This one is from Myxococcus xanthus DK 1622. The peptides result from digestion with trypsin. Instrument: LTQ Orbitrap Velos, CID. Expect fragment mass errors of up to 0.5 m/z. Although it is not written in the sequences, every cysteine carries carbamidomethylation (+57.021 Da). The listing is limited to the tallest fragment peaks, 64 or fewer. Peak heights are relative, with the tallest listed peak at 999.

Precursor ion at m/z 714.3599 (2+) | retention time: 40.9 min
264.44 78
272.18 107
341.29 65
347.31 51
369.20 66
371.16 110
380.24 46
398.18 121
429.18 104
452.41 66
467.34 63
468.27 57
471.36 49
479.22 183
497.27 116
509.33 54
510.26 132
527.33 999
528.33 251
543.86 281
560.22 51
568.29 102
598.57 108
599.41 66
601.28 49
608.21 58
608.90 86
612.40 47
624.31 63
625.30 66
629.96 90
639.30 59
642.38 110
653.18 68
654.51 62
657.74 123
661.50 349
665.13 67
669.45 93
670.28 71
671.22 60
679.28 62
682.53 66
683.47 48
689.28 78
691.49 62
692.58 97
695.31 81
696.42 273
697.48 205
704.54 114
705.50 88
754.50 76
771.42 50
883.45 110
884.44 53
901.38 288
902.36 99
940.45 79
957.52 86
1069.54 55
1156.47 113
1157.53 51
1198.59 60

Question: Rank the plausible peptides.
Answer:
1) IVEEGEEDVRPR: secure, 99%

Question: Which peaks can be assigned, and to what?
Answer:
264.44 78 ?
272.18 107 y(2)
341.29 65 ?
347.31 51 ?
369.20 66 ?
371.16 110 ?
380.24 46 ?
398.18 121 ?
429.18 104 ?
452.41 66 ?
467.34 63 ?
468.27 57 ?
471.36 49 b(4)
479.22 183 y(8) 2+
497.27 116 ?
509.33 54 y(4)-H2O
510.26 132 b(5)-H2O
527.33 999 y(4)
528.33 251 ?
543.86 281 y(9) 2+
560.22 51 ?
568.29 102 ?
598.57 108 ?
599.41 66 ?
601.28 49 ?
608.21 58 ?
608.90 86 ?
612.40 47 ?
624.31 63 y(5)-H2O
625.30 66 y(5)-NH3
629.96 90 ?
639.30 59 b(6)-H2O
642.38 110 y(5)
653.18 68 ?
654.51 62 ?
657.74 123 y(11) 2+
661.50 349 ?
665.13 67 ?
669.45 93 ?
670.28 71 ?
671.22 60 ?
679.28 62 ?
682.53 66 ?
683.47 48 ?
689.28 78 ?
691.49 62 ?
692.58 97 ?
695.31 81 ?
696.42 273 ?
697.48 205 ?
704.54 114 ?
705.50 88 ?
754.50 76 ?
771.42 50 y(6)
883.45 110 y(7)-NH3 or b(8)-H2O
884.44 53 ?
901.38 288 b(8)
902.36 99 b(8) isotope
940.45 79 y(8)-NH3
957.52 86 y(8)
1069.54 55 y(9)-NH3
1156.47 113 b(10)
1157.53 51 b(10) isotope
1198.59 60 y(10)-NH3

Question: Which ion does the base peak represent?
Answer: m/z 527.33 corresponds to y(4), i.e. the last 4 residues (VRPR), charge 1+.

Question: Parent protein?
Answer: Pyruvate dehydrogenase E1 component subunit alpha (pdhA, Q1D8Y8), residues 336 to 347.

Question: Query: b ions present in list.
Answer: b4, b8 and b10.